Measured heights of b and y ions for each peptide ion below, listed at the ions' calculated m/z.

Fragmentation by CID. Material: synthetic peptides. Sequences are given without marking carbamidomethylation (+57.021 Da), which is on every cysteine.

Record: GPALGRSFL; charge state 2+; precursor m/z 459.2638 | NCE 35
<pre>
132.102  1 = y1,
155.081  10 = b2,
226.119  23 = b3,
276.666  1 = b6 2+,
279.170  3 = y2,
290.166  1 = y5 2+,
320.182  1 = b7 2+,
339.203  27 = b4,
346.708  1 = y6 2+,
366.202  1 = y3,
382.227  6 = y7 2+,
393.716  35 = b8 2+,
396.224  2 = b5,
430.753  9 = y8 2+,
522.303  5 = y4,
552.325  6 = b6,
579.325  100 = y5,
639.357  5 = b7,
692.409  34 = y6,
763.446  21 = y7,
786.426  14 = b8,
860.499  1 = y8
</pre>

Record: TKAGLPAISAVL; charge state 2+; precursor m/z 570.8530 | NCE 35
<pre>
230.150  7 = b2,
231.170  12 = y2,
301.187  1 = b3,
302.207  1 = y3,
320.195  1 = b7 2+,
358.208  1 = b4,
376.737  1 = b8 2+,
389.239  10 = y4,
420.253  3 = b9 2+,
455.771  18 = b10 2+,
471.293  100 = b5,
502.324  2 = y5,
505.306  69 = b11 2+,
639.382  6 = b7,
670.413  59 = y7,
752.466  43 = b8,
783.497  2 = y8,
839.499  7 = b9,
840.519  3 = y9,
910.536  44 = b10,
911.556  33 = y10,
1009.604  16 = b11,
1039.651  1 = y11
</pre>

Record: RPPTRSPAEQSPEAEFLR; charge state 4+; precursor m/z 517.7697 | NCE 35
<pre>
175.119  2 = y1,
176.111  1 = b3 2+,
203.459  1 = b5 3+,
218.139  1 = y3 2+,
226.634  1 = b4 2+,
232.470  1 = b6 3+,
254.161  1 = b2,
264.821  1 = b7 3+,
282.661  2 = y4 2+,
288.203  4 = y2,
288.500  4 = b8 3+,
304.685  1 = b5 2+,
318.179  11 = y5 2+,
331.514  1 = b9 3+,
348.201  1 = b6 2+,
351.214  1 = b3,
374.200  4 = b10 3+,
382.701  1 = y6 2+,
403.211  22 = b11 3+,
431.227  73 = y7 2+,
432.246  8 = b8 2+,
435.271  24 = y3,
435.562  24 = b12 3+,
452.262  1 = b4,
474.743  5 = y8 2+,
478.576  28 = b13 3+,
496.767  14 = b9 2+,
539.606  7 = y14 3+,
545.269  22 = b15 3+,
560.797  23 = b10 2+,
564.314  20 = y4,
573.288  1 = y15 3+,
594.292  6 = b16 3+,
603.293  1 = y10 2+,
604.313  100 = b11 2+,
605.639  17 = y16 3+,
608.363  1 = b5,
635.351  24 = y5,
638.812  1 = y11 2+,
652.839  1 = b12 2+,
687.338  1 = y12 2+,
695.395  1 = b6,
717.360  43 = b13 2+,
752.879  12 = b14 2+,
764.394  4 = y6,
792.448  1 = b7,
808.905  1 = y14 2+,
817.400  6 = b15 2+,
861.446  11 = y7,
863.485  1 = b8,
890.934  1 = b16 2+,
907.955  1 = y16 2+,
948.479  1 = y8,
1076.537  1 = y9,
1120.586  1 = b10
</pre>

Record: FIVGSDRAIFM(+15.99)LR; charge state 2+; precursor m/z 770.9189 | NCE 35
<pre>
261.160  9 = b2,
288.203  5 = y2,
360.228  4 = b3,
388.208  1 = b7 2+,
417.250  2 = b4,
435.238  2 = y3,
461.768  100 = y7 2+,
480.269  2 = b9 2+,
504.282  3 = b5,
519.282  5 = y8 2+,
553.803  3 = b10 2+,
562.798  2 = y9 2+,
582.307  12 = y4,
591.308  6 = y10 2+,
619.309  8 = b6,
627.321  5 = b11 2+,
683.863  5 = b12 2+,
695.391  14 = y5,
697.385  6 = y12 2+,
775.410  5 = b7,
846.447  6 = b8,
922.529  7 = y7,
959.531  24 = b9,
1037.556  2 = y8,
1106.599  16 = b10,
1124.588  2 = y9,
1181.609  1 = y10,
1253.635  7 = b11,
1280.678  1 = y11,
1366.719  19 = b12,
1393.762  6 = y12
</pre>

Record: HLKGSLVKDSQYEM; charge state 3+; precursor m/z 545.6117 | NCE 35
<pre>
190.126  1 = b3 2+,
218.637  1 = b4 2+,
251.150  3 = b2,
262.153  2 = b5 2+,
279.101  4 = y2,
318.695  1 = b6 2+,
368.229  5 = b7 2+,
379.245  1 = b3,
432.277  8 = b8 2+,
436.267  2 = b4,
442.164  5 = y3,
450.692  1 = y7 2+,
500.226  1 = y8 2+,
523.299  1 = b5,
570.223  1 = y4,
597.336  16 = b11 2+,
600.284  1 = y10 2+,
628.795  1 = y11 2+,
636.383  2 = b6,
657.255  2 = y5,
678.867  40 = b12 2+,
692.842  1 = y12 2+,
735.451  11 = b7,
743.388  100 = b13 2+,
749.385  1 = y13 2+,
772.282  1 = y6,
863.546  1 = b8,
900.377  2 = y7,
978.573  1 = b9,
999.445  1 = y8,
1065.605  1 = b10,
1112.529  1 = y9,
1193.664  1 = b11,
1256.583  1 = y11
</pre>

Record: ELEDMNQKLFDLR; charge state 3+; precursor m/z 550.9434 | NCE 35
<pre>
175.119  5 = y1,
202.119  1 = y3 2+,
243.134  5 = b2,
275.653  9 = y4 2+,
288.203  83 = y2,
332.195  6 = y5 2+,
372.177  5 = b3,
396.242  12 = y6 2+,
403.230  30 = y3,
460.272  10 = y7 2+,
487.203  8 = b4,
517.293  81 = y8 2+,
550.298  1 = y4,
551.266  1 = b9 2+,
582.813  35 = y9 2+,
618.244  4 = b5,
624.800  2 = b10 2+,
640.327  100 = y10 2+,
663.382  17 = y5,
682.314  16 = b11 2+,
704.848  42 = y11 2+,
761.390  3 = y12 2+,
791.477  2 = y6,
860.345  2 = b7,
988.440  1 = b8,
1101.525  1 = b9
</pre>

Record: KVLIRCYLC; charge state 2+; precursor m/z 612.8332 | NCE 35
<pre>
179.048  17 = y1,
292.133  21 = y2,
305.724  2 = b5 2+,
341.255  7 = b3,
385.739  5 = b6 2+,
454.339  13 = b4,
455.196  4 = y3,
467.271  5 = b7 2+,
499.252  34 = y7 2+,
523.813  100 = b8 2+,
548.786  6 = y8 2+,
770.471  2 = b6,
771.328  44 = y5,
884.412  26 = y6,
933.534  29 = b7,
997.496  96 = y7,
1046.618  73 = b8,
1096.564  39 = y8
</pre>

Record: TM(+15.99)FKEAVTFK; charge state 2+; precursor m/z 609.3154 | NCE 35
<pre>
249.090  24 = b2,
283.171  1 = y5 2+,
294.181  18 = y2,
327.152  1 = b5 2+,
347.692  1 = y6 2+,
362.670  1 = b6 2+,
395.229  34 = y3,
396.159  20 = b3,
411.740  2 = y7 2+,
412.205  2 = b7 2+,
462.728  3 = b8 2+,
485.274  27 = y8 2+,
494.297  11 = y4,
524.254  6 = b4,
536.263  2 = b9 2+,
558.792  22 = y9 2+,
565.334  28 = y5,
653.296  12 = b5,
694.377  53 = y6,
724.333  7 = b6,
822.472  39 = y7,
823.402  48 = b7,
924.450  18 = b8,
969.540  100 = y8,
1071.518  18 = b9,
1116.576  1 = y9
</pre>